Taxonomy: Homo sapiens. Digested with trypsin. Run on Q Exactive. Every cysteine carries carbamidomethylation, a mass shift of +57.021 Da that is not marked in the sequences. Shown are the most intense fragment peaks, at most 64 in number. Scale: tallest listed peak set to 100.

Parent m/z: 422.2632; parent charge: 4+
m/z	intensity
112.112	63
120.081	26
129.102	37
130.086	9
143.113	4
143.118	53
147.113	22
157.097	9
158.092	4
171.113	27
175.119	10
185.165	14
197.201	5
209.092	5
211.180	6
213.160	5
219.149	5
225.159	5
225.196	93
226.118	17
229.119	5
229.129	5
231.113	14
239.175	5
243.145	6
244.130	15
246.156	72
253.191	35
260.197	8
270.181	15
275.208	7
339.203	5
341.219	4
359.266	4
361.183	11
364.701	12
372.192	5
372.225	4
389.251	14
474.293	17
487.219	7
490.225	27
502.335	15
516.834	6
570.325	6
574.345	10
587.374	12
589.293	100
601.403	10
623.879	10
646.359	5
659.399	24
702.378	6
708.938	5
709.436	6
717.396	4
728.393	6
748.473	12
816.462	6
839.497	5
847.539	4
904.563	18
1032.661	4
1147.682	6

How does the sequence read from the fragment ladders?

With m/z 422.2632 and charge 4+, the precursor has a neutral mass of 1685.024 Da.

With water plus a proton (19.018) as the starting point, the y ladder from the C-terminus reads:
y1 147.113: +128.095 = K
y2 275.208: +128.095 = K
y3 389.251: +114.043 = N
y4 502.335: +113.084 = L/I
y5 601.403: +99.068 = V
y6 748.473: +147.070 = F
y7 847.539: +99.066 = V
y8 904.563: +57.024 = G
y9 1032.661: +128.098 = K
y10 1147.682: +115.021 = D
From the last y ion to the intact peptide (MH+): 538.35 = an open gap

b series, read from the N-terminus, starting from a proton (1.007):
b? 157.097: +156.090 = possibly R, or G + V
b? 270.181: +113.084 = L/I
b? 839.497: +569.316 = an open gap

Between the cleavages of b 270.181 and y 1147.682, by the precursor mass: 269.18 = possibly L/I + R

These steps get as far as [156.090 Da]L[269.18 Da]DKGVFVLNKK, leaving the gaps open. Each L may be isoleucine.

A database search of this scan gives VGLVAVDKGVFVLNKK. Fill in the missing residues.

VG accounts for the 156.090 gap (calc. 156.090).
VAV accounts for the 269.18 gap (calc. 269.174).
Its calculated mass is 1685.024 Da, and the precursor gives 1685.024.

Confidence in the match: 99%
Matched peaks: y1 147.11, y2 275.21, y3 389.25, y4 502.34, y5 601.40, y6 748.47, y7 847.54, y8 904.56, y9 1032.66, y9^2 516.83, y10 1147.68, y10^2 574.35, y11^2 623.88, y12^2 659.40, y13^2 708.94, b2 157.10, b3 270.18, b9 839.50, y1-NH3 130.09, y3-NH3 372.23, a2 129.10, int. GLVA 341.22, F immonium 120.08, y13^2 iso1 709.44